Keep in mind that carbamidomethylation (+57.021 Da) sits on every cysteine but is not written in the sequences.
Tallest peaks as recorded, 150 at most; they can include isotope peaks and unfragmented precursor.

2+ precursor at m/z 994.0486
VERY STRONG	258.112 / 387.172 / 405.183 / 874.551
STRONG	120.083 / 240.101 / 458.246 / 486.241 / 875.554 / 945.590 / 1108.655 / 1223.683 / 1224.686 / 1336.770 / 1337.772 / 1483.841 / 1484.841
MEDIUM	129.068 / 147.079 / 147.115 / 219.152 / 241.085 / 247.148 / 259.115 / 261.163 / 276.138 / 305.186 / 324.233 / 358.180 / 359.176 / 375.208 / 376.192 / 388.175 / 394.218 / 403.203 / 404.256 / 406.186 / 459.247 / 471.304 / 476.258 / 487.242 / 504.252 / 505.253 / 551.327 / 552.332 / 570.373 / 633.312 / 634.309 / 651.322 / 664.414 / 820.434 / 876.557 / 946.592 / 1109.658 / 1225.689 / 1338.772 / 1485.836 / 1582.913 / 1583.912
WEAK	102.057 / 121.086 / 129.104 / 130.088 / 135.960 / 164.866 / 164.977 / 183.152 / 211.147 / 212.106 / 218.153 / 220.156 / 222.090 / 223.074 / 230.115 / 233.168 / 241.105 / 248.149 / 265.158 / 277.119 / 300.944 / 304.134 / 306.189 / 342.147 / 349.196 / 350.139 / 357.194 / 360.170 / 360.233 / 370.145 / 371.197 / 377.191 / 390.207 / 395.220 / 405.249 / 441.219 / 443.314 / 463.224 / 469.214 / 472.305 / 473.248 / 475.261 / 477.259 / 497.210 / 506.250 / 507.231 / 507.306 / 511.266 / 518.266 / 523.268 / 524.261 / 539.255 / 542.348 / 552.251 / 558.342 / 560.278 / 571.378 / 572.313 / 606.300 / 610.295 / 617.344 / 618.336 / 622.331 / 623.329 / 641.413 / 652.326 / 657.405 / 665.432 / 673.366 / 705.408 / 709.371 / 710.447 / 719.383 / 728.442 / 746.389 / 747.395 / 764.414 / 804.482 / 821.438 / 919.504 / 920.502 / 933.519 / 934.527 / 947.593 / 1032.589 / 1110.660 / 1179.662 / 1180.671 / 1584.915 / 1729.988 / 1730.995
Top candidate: EQFVFLDYAPILFVSAK
Match confidence: confident
Theoretical neutral mass: 1986.0503 Da; Precursor error: +16.3 ppm; Intensity explained: 84%; Bond coverage: 14 of 16; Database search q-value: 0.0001; Protein match: GTPase Der (der, A0A1D2JX04); Residues: 315-331; Species: Brochothrix thermosphacta; Observed mass: 1986.083 Da
Peak identities: 102.06 = a1, 120.08 = imm F, 121.09 = imm F+i, 129.10 = y1-H2O, 130.09 = y1-NH3, 147.12 = y1, 183.15 = int PI-CO, 211.15 = int PI, 218.15 = y2, 219.15 = int FV-CO, 220.16 = int FV-CO+i, 230.12 = a2, 233.17 = int FL-CO, 240.10 = b2-H2O, 241.09 = b2-NH3, 241.11 = b2-H2O+i, 247.15 = int FV, 248.15 = int FV+i, 258.11 = b2, 259.12 = b2+i, 261.16 = int FL, 276.14 = int QF, 305.19 = y3, 306.19 = y3+i, 324.23 = int PIL, 350.14 = int DYA, 360.23 = int VFL, 375.21 = int QFV, 376.19 = int FLD, 377.19 = a3, 387.17 = b3-H2O, 388.18 = b3-H2O+i, 394.22 = int FVF, 395.22 = int FVF+i, 404.26 = y4, 405.18 = b3, 406.19 = b3+i, 463.22 = int LDYA, 471.30 = int PILF, 472.31 = int PILF+i, 475.26 = int VFLD, 476.26 = a4, 477.26 = a4+i, 486.24 = b4-H2O, 487.24 = b4-H2O+i, 504.25 = b4, 505.25 = b4+i, 507.31 = int FVFL, 539.26 = int FLDY, 551.33 = y5, 552.33 = y5+i, 570.37 = int PILFV, 571.38 = int PILFV+i, 623.33 = a5, 633.31 = b5-H2O, 634.31 = b5-H2O+i, 651.32 = b5, 652.33 = b5+i, 657.41 = int PILFVS, 664.41 = y6, 764.41 = b6, 874.55 = y8, 875.55 = y8+i, 876.56 = y8+2i, 945.59 = y9, 946.59 = y9+i, 947.59 = y9+2i, 1108.66 = y10, 1109.66 = y10+i, 1110.66 = y10+2i, 1223.68 = y11, 1224.69 = y11+i, 1225.69 = y11+2i, 1336.77 = y12, 1337.77 = y12+i, 1338.77 = y12+2i, 1483.84 = y13, 1484.84 = y13+i, 1485.84 = y13+2i, 1582.91 = y14, 1583.91 = y14+i, 1584.92 = y14+2i, 1729.99 = y15, 1731.00 = y15+i

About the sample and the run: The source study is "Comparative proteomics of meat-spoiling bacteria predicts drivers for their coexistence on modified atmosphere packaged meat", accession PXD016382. Conditions of this sample: material: bacterial cells; medium: meat simulation medium; time: exponential growth phase. The digest was prepared with trypsin. The peptide ions were fragmented by HCD; the mass spectrometer was Q Exactive HF-X.